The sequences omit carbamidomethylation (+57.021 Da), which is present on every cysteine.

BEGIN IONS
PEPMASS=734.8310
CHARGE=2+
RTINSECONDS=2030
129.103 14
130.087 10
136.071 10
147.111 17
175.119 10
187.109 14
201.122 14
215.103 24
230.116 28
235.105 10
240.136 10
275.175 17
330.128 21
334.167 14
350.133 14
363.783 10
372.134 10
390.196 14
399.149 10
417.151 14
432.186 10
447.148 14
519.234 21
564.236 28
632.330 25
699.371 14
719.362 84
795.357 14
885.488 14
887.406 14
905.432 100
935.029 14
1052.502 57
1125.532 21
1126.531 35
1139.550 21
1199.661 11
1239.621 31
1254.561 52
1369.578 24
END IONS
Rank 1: VDDSFWSLEDQK (very strong, 99%)
Modifications: none
Elemental formula: C65H93N15O24
Calculated monoisotopic mass: 1467.6518 Da
Mass error: -3.0 ppm
Residues the ladder does not order: none
Ion assignments: 147.111 y1, 275.175 y2, 390.196 y3, 519.234 y4, 632.330 y5, 719.362 y6, 905.432 y7, 1052.502 y8, 1139.550 y9, 1254.561 y10, 1369.578 y11, 215.103 b2, 330.128 b3, 564.236 b5, 129.103 y1-H2O, 130.087 y1-NH3, 399.149 b4-H2O, 187.109 a2, 201.122 internal-SL, 350.133 internal-DSF

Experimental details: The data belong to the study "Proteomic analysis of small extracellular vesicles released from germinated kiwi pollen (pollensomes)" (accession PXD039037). The sample derives from Actinidia chinensis. Experimental condition: material: extracellular vesicles from pollen; treatment: germinated pollen; medium: germination medium (10% sucrose, boric acid, calcium nitrate). Enzyme used for proteolysis: trypsin. The mass spectrometer was TripleTOF 6600.